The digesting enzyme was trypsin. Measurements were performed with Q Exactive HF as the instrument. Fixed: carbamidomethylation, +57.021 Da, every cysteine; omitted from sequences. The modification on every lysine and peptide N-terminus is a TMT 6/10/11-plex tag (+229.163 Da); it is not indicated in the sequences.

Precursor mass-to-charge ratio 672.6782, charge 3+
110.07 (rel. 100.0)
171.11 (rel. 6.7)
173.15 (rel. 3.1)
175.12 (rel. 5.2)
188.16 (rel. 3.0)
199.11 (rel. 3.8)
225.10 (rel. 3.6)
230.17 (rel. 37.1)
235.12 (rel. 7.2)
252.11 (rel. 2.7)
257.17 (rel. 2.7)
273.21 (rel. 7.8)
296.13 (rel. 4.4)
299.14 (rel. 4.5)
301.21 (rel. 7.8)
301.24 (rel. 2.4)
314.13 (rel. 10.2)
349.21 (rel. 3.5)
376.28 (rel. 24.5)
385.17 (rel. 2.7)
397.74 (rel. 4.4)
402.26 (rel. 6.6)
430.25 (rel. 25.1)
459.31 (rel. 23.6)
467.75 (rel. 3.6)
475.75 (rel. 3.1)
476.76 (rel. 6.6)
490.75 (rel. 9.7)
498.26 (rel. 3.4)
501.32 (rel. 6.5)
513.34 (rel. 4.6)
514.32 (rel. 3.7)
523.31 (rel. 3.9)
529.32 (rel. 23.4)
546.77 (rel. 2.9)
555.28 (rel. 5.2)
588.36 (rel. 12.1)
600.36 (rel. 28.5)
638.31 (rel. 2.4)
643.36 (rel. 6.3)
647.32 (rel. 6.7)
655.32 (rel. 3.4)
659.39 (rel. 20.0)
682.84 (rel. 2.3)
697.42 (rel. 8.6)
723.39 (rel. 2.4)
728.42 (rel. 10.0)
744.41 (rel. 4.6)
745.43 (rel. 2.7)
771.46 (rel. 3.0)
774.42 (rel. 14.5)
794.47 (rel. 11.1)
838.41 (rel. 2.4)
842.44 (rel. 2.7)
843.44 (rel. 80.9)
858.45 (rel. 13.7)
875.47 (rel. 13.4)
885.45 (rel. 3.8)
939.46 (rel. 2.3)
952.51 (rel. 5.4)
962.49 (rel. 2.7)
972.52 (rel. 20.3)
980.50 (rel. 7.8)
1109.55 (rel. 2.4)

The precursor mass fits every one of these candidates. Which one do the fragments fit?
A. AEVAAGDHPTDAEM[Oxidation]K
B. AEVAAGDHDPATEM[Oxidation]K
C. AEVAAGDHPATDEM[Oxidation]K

A = AEVAAGDHPTDAEM[Oxidation]K. Matched b and y ion counts: 15 for A, 11 for B and 12 for C.

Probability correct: 99%
Peak identities:
  110.07 imm H
  171.11 internal-VA
  199.11 internal-PT
  230.17 tag ion
  235.12 internal-HP
  273.21 a1
  296.13 internal-PTD-H2O
  301.21 b1
  314.13 internal-PTD
  376.28 y1
  385.17 internal-PTDA
  402.26 a2
  430.25 b2
  459.31 y2-CH4SO
  490.75 b8++
  501.32 a3
  523.31 y2
  529.32 b3
  588.36 y3-CH4SO
  600.36 b4
  638.31 b11-H2O++
  647.32 b11++
  659.39 y4-CH4SO
  682.84 b12++
  723.39 y4
  728.42 b6
  774.42 y5-CH4SO
  838.41 y5
  843.44 b7
  875.47 y6-CH4SO
  939.46 y6
  952.51 a8
  962.49 b8-H2O
  972.52 y7-CH4SO
  980.50 b8
Probable co-eluting peptide: GNIETNHNLPPSHK, 3+, precursor 672.71. Ions: y2 513.34, b3 514.32, b4 643.36, y4 697.42, b5 744.41, y5 794.47, b6 858.45, b8 1109.55